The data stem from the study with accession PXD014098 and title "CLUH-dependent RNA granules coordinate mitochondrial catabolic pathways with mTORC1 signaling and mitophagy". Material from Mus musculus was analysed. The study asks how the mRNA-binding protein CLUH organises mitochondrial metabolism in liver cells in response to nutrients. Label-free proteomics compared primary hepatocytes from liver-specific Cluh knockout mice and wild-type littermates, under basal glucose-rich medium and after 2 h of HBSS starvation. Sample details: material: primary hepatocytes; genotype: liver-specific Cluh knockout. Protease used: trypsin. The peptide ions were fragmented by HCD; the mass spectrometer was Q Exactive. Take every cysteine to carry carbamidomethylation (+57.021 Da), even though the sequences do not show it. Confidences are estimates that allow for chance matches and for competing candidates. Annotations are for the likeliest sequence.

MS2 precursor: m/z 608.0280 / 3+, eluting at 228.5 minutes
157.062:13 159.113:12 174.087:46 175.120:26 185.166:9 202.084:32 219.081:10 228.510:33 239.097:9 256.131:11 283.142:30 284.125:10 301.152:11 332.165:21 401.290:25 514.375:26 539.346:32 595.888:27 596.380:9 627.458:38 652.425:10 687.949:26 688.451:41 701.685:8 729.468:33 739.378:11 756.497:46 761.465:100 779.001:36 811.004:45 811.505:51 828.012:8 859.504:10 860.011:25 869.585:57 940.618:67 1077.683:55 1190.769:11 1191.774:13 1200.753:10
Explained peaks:
761.47: y13++
940.62: y8+
869.59: y7+
1077.68: y9+
811.51: y14++ isotope
174.09: a2+
756.50: y6+
811.00: y14++
688.45: y12++ isotope
627.46: y5+
779.00: y14-CH4SO++
729.47: y13-CH4SO++
539.35: y9++
202.08: b2+
283.14: b3-H2O+
595.89: y10++
514.38: y4+
175.12: y1+
687.95: y12++
401.29: y3+
332.17: internal M[Oxidation]AI
1191.77: y10+ isotope
1190.77: y10+
301.15: b3+
219.08: internal M[Oxidation]A
652.43: y11++
284.13: b3-NH3+
Possible identities:
1. NSVM[Oxidation]AILHALELLLIR (99%)
Calculated mass: 1821.0546 Da; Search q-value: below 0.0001; Source protein: N-fatty-acyl-amino acid synthase/hydrolase PM20D1 (Pm20d1, Q8C165); Location: 160-175; Neutral mass: 1821.062 Da; Order taken from the database: N1-S2